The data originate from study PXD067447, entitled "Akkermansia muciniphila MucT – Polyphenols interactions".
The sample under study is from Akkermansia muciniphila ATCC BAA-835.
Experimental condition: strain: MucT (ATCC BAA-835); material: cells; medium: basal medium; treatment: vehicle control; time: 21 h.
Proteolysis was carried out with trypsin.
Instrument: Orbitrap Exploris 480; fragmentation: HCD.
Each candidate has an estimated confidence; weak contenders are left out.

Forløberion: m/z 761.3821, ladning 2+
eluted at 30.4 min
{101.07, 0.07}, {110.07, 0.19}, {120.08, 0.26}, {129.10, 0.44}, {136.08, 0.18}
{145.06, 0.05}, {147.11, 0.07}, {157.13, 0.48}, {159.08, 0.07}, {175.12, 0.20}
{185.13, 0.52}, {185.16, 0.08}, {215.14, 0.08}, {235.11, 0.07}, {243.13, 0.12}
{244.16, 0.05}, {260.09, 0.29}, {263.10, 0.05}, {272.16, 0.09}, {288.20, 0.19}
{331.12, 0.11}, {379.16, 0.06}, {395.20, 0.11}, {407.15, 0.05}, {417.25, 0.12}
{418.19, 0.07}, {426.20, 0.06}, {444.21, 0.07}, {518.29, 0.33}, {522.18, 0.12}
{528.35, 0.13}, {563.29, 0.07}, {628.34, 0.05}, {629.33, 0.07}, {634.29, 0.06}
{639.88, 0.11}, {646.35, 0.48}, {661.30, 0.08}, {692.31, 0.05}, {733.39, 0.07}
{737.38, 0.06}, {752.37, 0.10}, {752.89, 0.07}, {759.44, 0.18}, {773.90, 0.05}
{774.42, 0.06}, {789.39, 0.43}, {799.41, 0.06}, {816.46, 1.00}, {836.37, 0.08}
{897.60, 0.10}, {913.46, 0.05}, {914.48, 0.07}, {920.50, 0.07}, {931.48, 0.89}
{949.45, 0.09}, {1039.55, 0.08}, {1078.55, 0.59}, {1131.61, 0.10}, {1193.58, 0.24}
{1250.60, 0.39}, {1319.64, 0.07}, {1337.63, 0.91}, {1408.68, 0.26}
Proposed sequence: IASGDFDGLQTELR - almost certain, 99%
PTMs: none
Chemical formula: C65H104N18O24
Calculated monoisotopic mass: 1520.7471 Da
Precursor error: +1.7 ppm
Explained intensity: 71%
Bond coverage: 13 of 13
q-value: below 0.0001
Protein match: Tetratricopeptide TPR_2 repeat protein (Amuc_0025, B2UL83)
Precursor neutral mass: 1520.750 Da
Fragment assignments:
- immonium Q, 101.07
- immonium F, 120.08
- int SG, 145.06
- a(2), 157.13
- int AS, 159.08
- y(1), 175.12
- b(2), 185.13
- int EL-28, 215.14
- int DF-28, 235.11
- int EL, 243.13
- a(3), 244.16
- int SGD, 260.09
- int DF, 263.10
- b(3), 272.16
- y(2), 288.20
- int ASGD, 331.12
- y(3), 417.25
- b(5)-18, 426.20
- b(5), 444.21
- y(4), 518.29
- y(5)-18, 628.34
- y(5)-17, 629.33
- y(5), 646.35
- y(6), 759.44
- y(7), 816.46
- y(8), 931.48
- y(9), 1078.55
- y(10), 1193.58
- y(11), 1250.60
- y(12)-18, 1319.64
- y(12), 1337.63
- y(13), 1408.68